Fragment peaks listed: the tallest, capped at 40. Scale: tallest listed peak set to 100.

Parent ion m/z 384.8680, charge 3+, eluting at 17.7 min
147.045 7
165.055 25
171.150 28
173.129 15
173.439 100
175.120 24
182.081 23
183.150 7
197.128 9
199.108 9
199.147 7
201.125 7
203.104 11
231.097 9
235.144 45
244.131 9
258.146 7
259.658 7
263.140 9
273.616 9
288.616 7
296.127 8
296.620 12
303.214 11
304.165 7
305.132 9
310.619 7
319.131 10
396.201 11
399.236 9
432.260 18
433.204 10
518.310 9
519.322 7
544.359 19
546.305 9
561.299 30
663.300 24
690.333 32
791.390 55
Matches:
  YVVTEEERK, probability 99%
Formula: C50H81N13O18
Calculated mass: 1151.5823 Da
Matched intensity: 31%
Bonds covered: 6 of 8
Measured neutral mass: 1151.582 Da
Stretches of unproven order: Y1-V2, R8-K9
Peak annotations:
mz,ion
791.390,y6+
235.144,a2+
690.333,y5+
561.299,y4+
432.260,y3+
396.201,y6++
303.214,y2+
263.140,b2+

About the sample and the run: Derived from Clostridioides difficile 630. Conditions of this sample: strain: 630; material: cell lysate; extract: RNA-bait pull-down eluate (streptavidin beads). The digesting enzyme was trypsin. Fragment spectra were generated by HCD and measured on Orbitrap Fusion.